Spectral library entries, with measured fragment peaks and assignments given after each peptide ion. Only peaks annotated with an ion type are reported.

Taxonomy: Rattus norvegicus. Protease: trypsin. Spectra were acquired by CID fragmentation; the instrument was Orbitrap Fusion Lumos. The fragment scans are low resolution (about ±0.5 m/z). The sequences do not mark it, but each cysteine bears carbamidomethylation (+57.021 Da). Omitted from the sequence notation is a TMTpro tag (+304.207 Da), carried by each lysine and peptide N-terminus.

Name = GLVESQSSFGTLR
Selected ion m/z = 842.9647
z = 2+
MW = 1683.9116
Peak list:
362.26(0.461) "b1"
447.36(0.368) "a2"
475.39(0.872) "b2"
476.34(0.332) "b2 iso1"
574.44(1.000) "b3"
575.46(0.478) "b3 iso1"
675.39(0.204) "a4"
703.48(0.904) "b4"
895.47(0.220) "y8"
918.54(0.253) "b6"
982.51(0.855) "y9"
1075.52(0.214) "b8-NH3"
1093.62(0.286) "y10-H2O"
1111.52(0.596) "y10"
1210.67(0.247) "y11"
Probability: 99%

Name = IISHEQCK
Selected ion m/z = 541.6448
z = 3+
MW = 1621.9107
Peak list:
378.24(0.260) "b4^2+"
442.84(1.000) "b5^2+"
451.40(0.815) "y1"
452.41(0.193) "y1 iso1"
503.43(0.334) "y5^2+ or a2"
506.71(0.894) "b6^2+"
531.42(0.225) "b2"
535.80(0.915) "precursor-H2O^3+"
611.42(0.847) "y2"
612.52(0.155) "y2 iso1"
618.42(0.291) "b3"
722.47(0.214) "y3-NH3"
739.42(0.423) "y3"
755.52(0.237) "b4"
868.46(0.154) "y4"
884.55(0.151) "b5"
Probability: 99%

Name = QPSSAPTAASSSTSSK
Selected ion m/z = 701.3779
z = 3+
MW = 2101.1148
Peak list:
433.31(0.195) "b1"
451.36(0.616) "y1"
452.32(0.085) "y1 iso1"
502.38(0.063) "a2"
523.00(0.069) "b8^2+"
538.41(0.640) "y2"
539.39(0.096) "y2 iso1"
558.42(0.310) "b9^2+"
589.47(0.081) "a3"
601.97(0.173) "b10^2+"
608.37(0.045) "y3-NH3"
625.45(0.343) "y3"
626.53(0.081) "y3 iso1"
636.58(0.299) "b11-H2O^2+"
645.51(0.080) "b11^2+"
664.51(0.050) "y11^2+"
726.46(0.147) "y4"
730.38(0.326) "b13-H2O^2+"
739.53(0.067) "b13^2+"
774.09(1.000) "b14-H2O^2+"
775.35(0.253) "b5"
776.46(0.047) "b5 iso1"
783.09(0.047) "b14^2+"
813.46(0.117) "y5"
817.63(0.386) "b15-H2O^2+"
969.58(0.054) "y7-H2O"
1115.63(0.066) "b9"
Probability: 99%

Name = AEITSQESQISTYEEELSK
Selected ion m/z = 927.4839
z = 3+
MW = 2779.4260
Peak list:
451.37(0.721) "y1"
452.34(0.162) "y1 iso1"
505.33(0.075) "b2"
532.55(0.147) "b7^2+"
538.40(1.000) "y2"
539.35(0.268) "y2 iso1"
575.84(0.077) "b8^2+"
618.43(0.185) "b3"
640.06(0.076) "b9^2+"
651.44(0.341) "y3"
652.44(0.131) "y3 iso1"
696.68(0.678) "b10^2+"
719.46(0.135) "b4"
720.38(0.070) "b4 iso1"
780.54(0.191) "y4"
806.54(0.080) "b5"
863.21(0.477) "b13-H2O^2+"
909.58(0.216) "y5"
910.59(0.131) "y5 iso1"
934.56(0.079) "b6"
1001.24(0.105) "b15^2+"
1038.57(0.234) "y6"
1039.59(0.127) "y6 iso1"
1056.75(0.109) "b16-H2O^2+"
1063.58(0.188) "b7"
1064.57(0.120) "b7 iso1"
1065.87(0.497) "b16^2+"
1113.33(0.141) "b17-H2O^2+"
1122.43(0.578) "b17^2+"
1150.67(0.092) "b8"
1151.81(0.080) "b8 iso1"
1165.91(0.631) "b18^2+"
1201.58(0.112) "y7"
1278.69(0.195) "b9"
1279.68(0.153) "b9 iso1"
1389.76(0.101) "y9"
1391.76(0.576) "b10"
1392.75(0.497) "b10 iso1"
1478.82(0.076) "b11"
1479.84(0.071) "b11 iso1"
1579.82(0.091) "b12"
1580.85(0.068) "b12 iso1"
Probability: 99%

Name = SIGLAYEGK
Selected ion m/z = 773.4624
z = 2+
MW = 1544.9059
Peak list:
392.28(0.202) "b1"
451.39(0.380) "y1"
491.34(0.151) "y2-NH3"
505.45(0.138) "b2"
508.33(0.489) "y2"
647.44(0.137) "a4"
675.45(0.209) "b4"
746.50(0.258) "b5"
747.48(0.163) "b5 iso1"
764.55(1.000) "precursor-H2O^2+"
800.46(0.192) "y4"
871.54(0.171) "y5"
909.51(0.149) "b6"
966.56(0.331) "y6-H2O"
1038.59(0.513) "b7"
1039.72(0.170) "b7 iso1"
1041.64(0.200) "y7"
1095.63(0.348) "b8"
1154.68(0.216) "y8"
Probability: 99%